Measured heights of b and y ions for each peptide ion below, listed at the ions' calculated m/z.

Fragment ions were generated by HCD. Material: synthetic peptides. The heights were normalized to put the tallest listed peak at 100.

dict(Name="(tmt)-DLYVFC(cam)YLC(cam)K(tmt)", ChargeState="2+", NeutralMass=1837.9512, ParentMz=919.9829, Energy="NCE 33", ms2=[(345.20,69,"b1"),(376.28,38,"y1"),(458.28,57,"b2"),(536.31,54,"y2"),(621.34,100,"b3"),(649.39,29,"y3"),(720.41,73,"b4"),(812.45,24,"y4"),(867.48,33,"b5"),(972.48,41,"y5"),(1027.51,20,"b6"),(1119.55,61,"y6"),(1190.58,13,"b7"),(1218.62,29,"y7"),(1303.66,12,"b8"),(1381.68,16,"y8"),(1494.77,7,"y9")])

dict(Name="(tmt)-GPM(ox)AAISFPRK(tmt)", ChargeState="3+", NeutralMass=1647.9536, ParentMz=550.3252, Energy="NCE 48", ms2=[(266.69,1,"y2 2+"),(287.19,77,"b1"),(315.22,23,"y3 2+"),(376.28,100,"y1"),(384.24,7,"b2"),(388.75,23,"y4 2+"),(432.27,8,"y5 2+"),(488.81,6,"y6 2+"),(524.33,10,"y7 2+"),(531.28,13,"b3"),(532.38,2,"y2"),(559.85,24,"y8 2+"),(602.32,19,"b4"),(629.43,12,"y3"),(673.35,10,"b5"),(776.50,5,"y4"),(786.44,1,"b6"),(863.53,15,"y5"),(873.47,2,"b7"),(976.61,8,"y6"),(1047.65,9,"y7"),(1118.69,8,"y8")])

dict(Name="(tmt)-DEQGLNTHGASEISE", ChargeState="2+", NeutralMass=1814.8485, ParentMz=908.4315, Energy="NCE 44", ms2=[(148.06,7,"y1"),(235.09,11,"y2"),(345.20,68,"b1"),(474.24,52,"b2"),(562.78,14,"b8 2+"),(591.29,25,"b9 2+"),(602.30,45,"b3"),(626.81,5,"b10 2+"),(659.32,100,"b4"),(670.33,3,"b11 2+"),(734.85,1,"b12 2+"),(772.40,52,"b5"),(886.45,62,"b6"),(987.49,25,"b7")])

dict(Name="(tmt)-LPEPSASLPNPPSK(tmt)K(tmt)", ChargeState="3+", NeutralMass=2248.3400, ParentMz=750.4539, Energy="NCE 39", ms2=[(343.25,75,"b1"),(367.27,1,"y2 2+"),(376.28,15,"y1"),(410.79,2,"y3 2+"),(440.31,4,"b2"),(459.31,21,"y4 2+"),(507.84,100,"y5 2+"),(564.86,7,"y6 2+"),(569.35,51,"b3"),(613.39,28,"y7 2+"),(669.93,2,"y8 2+"),(733.53,4,"y2"),(753.43,9,"b5"),(820.57,7,"y3"),(824.47,10,"b6"),(841.01,3,"y12 2+"),(911.50,20,"b7"),(917.62,23,"y4"),(1014.67,40,"y5"),(1024.59,8,"b8"),(1128.71,3,"y6"),(1225.77,10,"y7"),(1235.68,3,"b10")])

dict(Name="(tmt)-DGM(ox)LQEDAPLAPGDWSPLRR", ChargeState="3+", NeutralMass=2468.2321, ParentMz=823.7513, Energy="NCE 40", ms2=[(175.12,74,"y1"),(271.18,19,"y4 2+"),(314.70,11,"y5 2+"),(331.22,4,"y2"),(345.20,30,"b1"),(402.22,17,"b2"),(407.74,100,"y6 2+"),(541.36,16,"y4"),(542.29,50,"y9 2+"),(549.25,54,"b3"),(577.81,23,"y10 2+"),(628.39,17,"y5"),(634.35,14,"y11 2+"),(662.34,34,"b4"),(682.88,31,"y12 2+"),(718.39,76,"y13 2+"),(775.91,6,"y14 2+"),(790.40,17,"b5"),(814.47,41,"y6"),(919.44,4,"b6"),(929.50,6,"y7"),(961.00,4,"y17 2+"),(986.52,10,"y8"),(1034.47,36,"b7"),(1083.57,40,"y9"),(1105.50,36,"b8"),(1154.61,11,"y10"),(1267.69,6,"y11"),(1364.74,7,"y12")])

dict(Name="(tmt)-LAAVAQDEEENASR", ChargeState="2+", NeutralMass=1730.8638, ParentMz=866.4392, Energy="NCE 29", ms2=[(175.12,23,"y1"),(262.15,7,"y2"),(333.19,7,"y3"),(343.25,95,"b1"),(414.29,69,"b2"),(447.23,39,"y4"),(485.33,85,"b3"),(576.27,33,"y5"),(584.40,93,"b4"),(655.43,43,"b5"),(705.32,27,"y6"),(783.49,28,"b6"),(834.36,100,"y7"),(898.52,86,"b7"),(949.39,26,"y8"),(1027.56,23,"b8"),(1077.44,30,"y9"),(1148.48,82,"y10"),(1156.60,23,"b9"),(1247.55,43,"y11"),(1285.65,24,"b10"),(1318.59,50,"y12"),(1389.62,80,"y13"),(1399.69,10,"b11"),(1470.73,8,"b12"),(1557.76,12,"b13")])

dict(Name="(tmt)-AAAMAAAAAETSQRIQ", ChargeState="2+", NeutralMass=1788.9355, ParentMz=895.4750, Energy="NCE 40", ms2=[(147.08,15,"y1"),(260.16,7,"y2"),(301.21,79,"b1"),(372.24,94,"b2"),(416.26,7,"y3"),(443.28,100,"b3"),(544.32,7,"y4"),(574.32,67,"b4"),(631.35,10,"y5"),(645.36,65,"b5"),(716.40,49,"b6"),(732.40,26,"y6"),(765.90,13,"b14 2+"),(787.43,39,"b7"),(858.47,26,"b8"),(861.44,5,"y7"),(929.51,16,"b9"),(932.48,11,"y8"),(1003.52,9,"y9"),(1058.55,11,"b10"),(1074.55,12,"y10"),(1145.59,17,"y11"),(1159.60,4,"b11"),(1216.63,20,"y12"),(1347.67,14,"y13"),(1374.69,4,"b13"),(1418.71,9,"y14"),(1489.74,15,"y15")])

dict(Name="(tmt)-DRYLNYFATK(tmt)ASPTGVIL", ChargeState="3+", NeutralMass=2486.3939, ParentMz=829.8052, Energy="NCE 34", ms2=[(132.10,9,"y1"),(245.19,36,"y2"),(251.15,7,"b2 2+"),(332.68,3,"b3 2+"),(345.20,16,"b1"),(389.23,3,"b4 2+"),(446.25,16,"b5 2+"),(501.30,5,"b2"),(527.78,17,"b6 2+"),(599.38,8,"y6"),(636.83,16,"b8 2+"),(664.36,3,"b3"),(686.41,1,"y7"),(777.45,5,"b4"),(865.99,33,"b10 2+"),(891.49,8,"b5"),(901.50,32,"b11 2+"),(945.02,62,"b12 2+"),(993.55,3,"b13 2+"),(1044.07,21,"b14 2+"),(1054.55,7,"b6"),(1072.58,100,"b15 2+"),(1122.11,36,"b16 2+"),(1178.66,3,"b17 2+"),(1272.66,4,"b8")])

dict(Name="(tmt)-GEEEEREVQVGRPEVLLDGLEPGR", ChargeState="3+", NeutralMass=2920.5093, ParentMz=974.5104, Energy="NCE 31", ms2=[(175.12,7,"y1"),(329.19,53,"y3"),(416.23,3,"b2"),(545.28,3,"b3"),(628.34,67,"y6"),(674.32,7,"b4"),(803.36,5,"b5"),(814.42,28,"b12 2+"),(856.45,3,"y8"),(917.51,16,"y17 2+"),(927.46,12,"b14 2+"),(982.03,3,"y18 2+"),(1060.08,4,"y19 2+"),(1068.60,5,"y10"),(1088.51,5,"b7"),(1090.08,4,"b17 2+"),(1124.61,5,"y20 2+"),(1147.59,100,"b18 2+"),(1232.65,4,"b20 2+"),(1294.70,16,"y12"),(1297.17,40,"b21 2+"),(1374.21,5,"b23 2+")])

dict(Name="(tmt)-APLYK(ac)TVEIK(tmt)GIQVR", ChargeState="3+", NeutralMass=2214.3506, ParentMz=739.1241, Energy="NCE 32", ms2=[(175.12,18,"y1"),(301.21,64,"b1"),(402.25,3,"y3"),(422.76,7,"b5 2+"),(465.31,6,"y6 2+"),(473.28,6,"b6 2+"),(511.34,9,"b3"),(521.85,25,"y7 2+"),(572.35,10,"y5"),(586.37,5,"y8 2+"),(635.91,5,"y9 2+"),(674.41,8,"b4"),(686.43,9,"y10 2+"),(771.48,11,"y11 2+"),(822.51,17,"b10 2+"),(844.51,7,"b5"),(851.02,10,"b11 2+"),(853.01,17,"y12 2+"),(907.56,9,"b12 2+"),(929.61,9,"y6"),(945.56,6,"b6"),(958.08,100,"y14 2+"),(971.59,10,"b13 2+"),(1021.13,15,"b14 2+"),(1042.69,4,"y7"),(1044.63,4,"b7"),(1171.74,10,"y8"),(1173.67,7,"b8"),(1371.85,4,"y10")])